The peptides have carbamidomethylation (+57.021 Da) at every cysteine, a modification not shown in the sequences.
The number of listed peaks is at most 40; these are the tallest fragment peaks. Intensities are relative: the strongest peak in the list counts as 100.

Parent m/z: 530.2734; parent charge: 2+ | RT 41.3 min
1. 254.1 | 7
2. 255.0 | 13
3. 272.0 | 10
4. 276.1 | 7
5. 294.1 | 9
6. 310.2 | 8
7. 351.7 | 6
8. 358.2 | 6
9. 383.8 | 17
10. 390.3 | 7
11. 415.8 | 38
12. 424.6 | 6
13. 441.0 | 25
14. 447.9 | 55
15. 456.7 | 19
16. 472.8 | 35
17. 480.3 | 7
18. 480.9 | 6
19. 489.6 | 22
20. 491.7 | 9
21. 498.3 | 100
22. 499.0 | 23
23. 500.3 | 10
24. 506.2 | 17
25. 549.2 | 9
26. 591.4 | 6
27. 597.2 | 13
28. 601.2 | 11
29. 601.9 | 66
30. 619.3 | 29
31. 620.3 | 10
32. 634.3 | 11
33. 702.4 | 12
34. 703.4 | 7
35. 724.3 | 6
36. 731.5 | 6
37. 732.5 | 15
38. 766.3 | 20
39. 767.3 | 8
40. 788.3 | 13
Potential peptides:
  DRPHLM[Oxidation]KF: very high, 99%
Modifications: oxidation on M6 | Chemical formula: C47H74N14O12S | Calculated mass: 1058.5331 Da | Matched intensity: 35% | Bond coverage: 6 of 7 | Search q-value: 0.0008 | Order not fixed by the main ion series: P3-H4
Annotated peaks: y2+ +KF at 294.1, y6+ at 788.3, y7++ +R at 472.8, b2+ +DR at 272.0, b4+ +PH at 506.2, b5+ +L at 619.3, b6+ +M[Oxidation] at 766.3, b6++ at 383.8, b7++ +K at 447.9, y2-H2O+ at 276.1, b2-H2O+ at 254.1, b2-NH3+ at 255.0, b5+ 13C at 620.3, b6+ 13C at 767.3

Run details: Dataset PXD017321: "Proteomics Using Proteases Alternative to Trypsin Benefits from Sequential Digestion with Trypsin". The origin of the sample is Schizosaccharomyces pombe OY26. Sample conditions: strain: oy26; material: whole cell lysate; extract: in-gel digest with AspN. Cleavage enzyme: Asp-N. Instrument: LTQ Orbitrap Elite; fragmentation: CID. Fragments were measured at unit resolution, so match them within 0.5 m/z.